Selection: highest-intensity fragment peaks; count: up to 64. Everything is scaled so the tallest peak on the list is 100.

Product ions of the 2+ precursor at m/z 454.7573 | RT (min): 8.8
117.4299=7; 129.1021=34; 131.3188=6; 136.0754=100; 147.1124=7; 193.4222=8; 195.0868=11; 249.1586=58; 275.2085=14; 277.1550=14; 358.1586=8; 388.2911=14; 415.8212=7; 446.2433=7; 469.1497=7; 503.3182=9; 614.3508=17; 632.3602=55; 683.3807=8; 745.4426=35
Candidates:
#1 YLEDIKK - 0.99
Modifications: none
Error: -1.6 ppm
Intensity explained: 87%
Source protein: Transaldolase (CPZ25_010075, A0A4P9C852)
Position in protein: 306-312
Taxon: Eubacterium maltosivorans
Neutral mass: 907.500 Da
Order not fixed by the main ion series: none
Peak labels:
117.4299=7 ?; 129.1021=34 y_1-H2O; 131.3188=6 ?; 136.0754=100 immonium Y; 147.1124=7 y_1; 193.4222=8 ?; 195.0868=11 ?; 249.1586=58 a_2; 275.2085=14 y_2; 277.1550=14 b_2; 358.1586=8 int(LED); 388.2911=14 y_3; 415.8212=7 ?; 446.2433=7 precursor-NH3^2+; 469.1497=7 ?; 503.3182=9 y_4; 614.3508=17 y_5-H2O; 632.3602=55 y_5; 683.3807=8 ?; 745.4426=35 y_6

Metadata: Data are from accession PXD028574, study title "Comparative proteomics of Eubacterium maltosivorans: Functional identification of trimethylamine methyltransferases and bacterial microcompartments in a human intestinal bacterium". The material is from Eubacterium maltosivorans. Sample conditions: material: cells; medium: basal medium with 2.5 g/L peptone and 2.5 g/L yeast extract; treatment: carnitine; dose: 20 mM; time: late exponential phase. The peptides result from digestion with trypsin. Spectra from Orbitrap Exploris 480, fragmentation method HCD.